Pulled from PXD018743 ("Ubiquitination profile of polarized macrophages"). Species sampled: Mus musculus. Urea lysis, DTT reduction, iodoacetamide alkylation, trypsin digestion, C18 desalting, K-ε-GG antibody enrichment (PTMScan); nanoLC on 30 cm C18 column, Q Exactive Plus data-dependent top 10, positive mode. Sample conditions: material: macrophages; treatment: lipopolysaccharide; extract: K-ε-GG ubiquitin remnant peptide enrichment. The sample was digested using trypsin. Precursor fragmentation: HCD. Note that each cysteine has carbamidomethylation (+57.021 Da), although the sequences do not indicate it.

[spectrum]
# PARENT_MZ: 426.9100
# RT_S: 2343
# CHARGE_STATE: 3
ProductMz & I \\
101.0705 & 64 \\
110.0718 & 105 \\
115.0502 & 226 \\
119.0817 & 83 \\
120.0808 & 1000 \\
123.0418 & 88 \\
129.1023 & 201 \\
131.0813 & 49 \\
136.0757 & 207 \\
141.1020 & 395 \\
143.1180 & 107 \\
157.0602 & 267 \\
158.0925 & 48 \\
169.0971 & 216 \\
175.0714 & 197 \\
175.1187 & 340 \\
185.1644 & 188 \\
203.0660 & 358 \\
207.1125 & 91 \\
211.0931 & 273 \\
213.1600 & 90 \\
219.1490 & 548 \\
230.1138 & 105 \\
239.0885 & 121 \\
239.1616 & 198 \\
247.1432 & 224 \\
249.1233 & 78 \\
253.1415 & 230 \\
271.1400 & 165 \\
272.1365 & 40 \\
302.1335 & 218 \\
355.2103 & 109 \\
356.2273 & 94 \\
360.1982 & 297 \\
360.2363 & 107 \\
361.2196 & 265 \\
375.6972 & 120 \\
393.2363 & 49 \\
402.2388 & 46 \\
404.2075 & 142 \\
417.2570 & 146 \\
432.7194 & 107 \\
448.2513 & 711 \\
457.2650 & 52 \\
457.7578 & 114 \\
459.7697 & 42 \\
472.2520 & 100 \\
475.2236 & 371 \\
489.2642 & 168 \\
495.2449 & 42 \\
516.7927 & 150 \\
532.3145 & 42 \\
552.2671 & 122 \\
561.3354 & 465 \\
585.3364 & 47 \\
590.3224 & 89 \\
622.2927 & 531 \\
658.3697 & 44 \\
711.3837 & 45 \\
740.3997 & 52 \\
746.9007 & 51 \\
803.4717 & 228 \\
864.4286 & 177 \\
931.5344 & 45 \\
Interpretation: VFTQK[GG]LSSVR (confident)
Mods: a diglycine remnant of ubiquitin on K5
Intensity explained: 39%
Backbone bonds with an ion: 8 of 9
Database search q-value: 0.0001
Species: Mus musculus
Neutral mass: 1277.708 Da
Residues whose order the peaks leave open: S8-V9
Matched peaks: 175.1187 y1, 361.2196 y3, 448.2513 y4, 561.3354 y5, 803.4717 y6, 402.2388 y6^2, 931.5344 y7, 516.7927 y8^2, 590.3224 y9^2, 247.1432 b2, 158.0925 y1-17, 393.2363 y6-18^2, 457.2650 y7-18^2, 457.7578 y7-17^2, 219.1490 a2, 472.2520 TQK[GG] internal, 585.3364 TQK[GG]L internal, 101.0705 immonium Q, 120.0808 immonium F